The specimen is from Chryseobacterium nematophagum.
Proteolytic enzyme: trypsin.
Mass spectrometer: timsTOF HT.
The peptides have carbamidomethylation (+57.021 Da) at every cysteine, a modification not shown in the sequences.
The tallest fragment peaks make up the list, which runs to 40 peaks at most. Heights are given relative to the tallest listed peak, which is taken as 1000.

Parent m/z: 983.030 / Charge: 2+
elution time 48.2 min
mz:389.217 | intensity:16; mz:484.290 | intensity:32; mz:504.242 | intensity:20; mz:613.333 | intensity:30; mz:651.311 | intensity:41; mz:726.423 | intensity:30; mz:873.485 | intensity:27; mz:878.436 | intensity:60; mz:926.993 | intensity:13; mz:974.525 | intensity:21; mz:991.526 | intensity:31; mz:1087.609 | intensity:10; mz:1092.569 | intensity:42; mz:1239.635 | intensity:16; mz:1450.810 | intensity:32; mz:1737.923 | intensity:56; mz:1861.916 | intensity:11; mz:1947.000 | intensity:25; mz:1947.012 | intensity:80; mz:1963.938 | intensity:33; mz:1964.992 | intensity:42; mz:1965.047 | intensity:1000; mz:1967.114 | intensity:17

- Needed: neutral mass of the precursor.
  From (m/z − 1.00728) × 2 we get 1964.045 Da.

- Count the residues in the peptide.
  16 residues long.

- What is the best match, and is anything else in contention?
  * INKQELFTINIFDQNK | firm, 99%

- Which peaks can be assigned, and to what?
  389.217 → y3
484.290 → b4
504.242 → y4
613.333 → b5
651.311 → y5
726.423 → b6
873.485 → b7
878.436 → y7
974.525 → b8
991.526 → y8
1087.609 → b9
1092.569 → y9
1239.635 → y10
1737.923 → y14
1965.047 → precursor

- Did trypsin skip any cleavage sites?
  Yes, 1: after K3.

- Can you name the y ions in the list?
  y3, y4, y5, y7, y8, y9, y10 and y14.